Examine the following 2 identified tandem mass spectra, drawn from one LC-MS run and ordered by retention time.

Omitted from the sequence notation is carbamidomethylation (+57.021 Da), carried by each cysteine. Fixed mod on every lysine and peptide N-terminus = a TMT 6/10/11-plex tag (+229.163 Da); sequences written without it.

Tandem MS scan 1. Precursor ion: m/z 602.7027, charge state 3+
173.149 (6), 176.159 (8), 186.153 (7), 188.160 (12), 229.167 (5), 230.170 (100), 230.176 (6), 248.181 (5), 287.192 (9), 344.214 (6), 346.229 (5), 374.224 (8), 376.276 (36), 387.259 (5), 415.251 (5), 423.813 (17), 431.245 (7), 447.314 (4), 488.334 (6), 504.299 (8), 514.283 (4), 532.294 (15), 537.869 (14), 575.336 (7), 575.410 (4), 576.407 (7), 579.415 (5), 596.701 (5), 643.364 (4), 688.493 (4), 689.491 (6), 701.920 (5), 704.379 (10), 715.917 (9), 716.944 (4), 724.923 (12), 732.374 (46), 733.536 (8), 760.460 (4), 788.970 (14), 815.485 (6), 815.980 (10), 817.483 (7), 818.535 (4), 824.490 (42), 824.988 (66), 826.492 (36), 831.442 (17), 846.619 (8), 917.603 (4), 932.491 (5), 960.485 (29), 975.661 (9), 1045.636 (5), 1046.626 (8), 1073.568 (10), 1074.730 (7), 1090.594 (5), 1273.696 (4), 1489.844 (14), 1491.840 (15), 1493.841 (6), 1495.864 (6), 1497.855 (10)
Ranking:
1) GSGTAEVELKK [99%]
Peaks accounted for: 230.170 tag ion, 732.374 b6, 376.276 y1, 960.485 b8, 831.442 b7, 423.813 y3^2, 532.294 b4, 537.869 y5^2, 1073.568 b9, 704.379 a6, 975.661 y4, 715.917 b10^2, 287.192 b1, 504.299 a4, 846.619 y3, 733.536 y2, 374.224 b2, 431.245 b3, 1074.730 y5, 488.334 y4^2, 932.491 a8, 346.229 a2, 596.701 parent-18^3, 716.944 y9^2, 760.460 y10^2, 514.283 b4-18

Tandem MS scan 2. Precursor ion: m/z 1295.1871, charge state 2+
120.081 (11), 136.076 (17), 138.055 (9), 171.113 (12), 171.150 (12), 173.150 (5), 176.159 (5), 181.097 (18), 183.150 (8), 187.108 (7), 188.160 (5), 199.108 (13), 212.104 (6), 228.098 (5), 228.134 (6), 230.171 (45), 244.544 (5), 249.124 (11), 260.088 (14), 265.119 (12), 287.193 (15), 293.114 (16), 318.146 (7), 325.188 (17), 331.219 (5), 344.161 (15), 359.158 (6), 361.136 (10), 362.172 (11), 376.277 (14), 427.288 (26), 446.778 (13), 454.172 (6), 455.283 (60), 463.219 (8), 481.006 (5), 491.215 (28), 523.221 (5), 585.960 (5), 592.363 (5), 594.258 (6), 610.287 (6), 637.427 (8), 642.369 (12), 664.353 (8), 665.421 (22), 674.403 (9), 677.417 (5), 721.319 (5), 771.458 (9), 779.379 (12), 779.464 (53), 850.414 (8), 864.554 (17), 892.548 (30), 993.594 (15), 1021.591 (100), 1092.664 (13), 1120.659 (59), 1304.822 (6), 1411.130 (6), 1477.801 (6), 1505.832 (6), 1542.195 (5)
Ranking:
1) GPAPLNLEVPTYEFTSGDVVVVG [90%]
Peaks accounted for: 1021.591 b8, 455.283 b3, 1120.659 b9, 779.464 b6, 230.171 tag ion, 892.548 b7, 491.215 int. PTYE, 427.288 a3, 665.421 b5, 181.097 int. PT-18, 864.554 a7, 325.188 int. PLN, 136.076 imm(Y), 293.114 int. YE, 287.193 b1, 344.161 int. PTY-18, 993.594 a8, 260.088 int. SGD, 199.108 int. PT, 1092.664 a9, 171.113 int. PT-28, 265.119 int. TY, 120.081 imm(F), 249.124 int. FT, 362.172 int. PTY, 361.136 int. TSGD, 637.427 a5, 228.134 int. LN, 359.158 int. SGDV

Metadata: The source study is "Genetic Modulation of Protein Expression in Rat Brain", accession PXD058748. The sample is from Rattus norvegicus. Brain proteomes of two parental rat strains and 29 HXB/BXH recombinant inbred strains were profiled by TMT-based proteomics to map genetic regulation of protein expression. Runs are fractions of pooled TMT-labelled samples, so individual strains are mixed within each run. Sample conditions: material: whole brain. The digest was prepared with trypsin. Mass spectrometer: Orbitrap Fusion. Fragmentation method: HCD.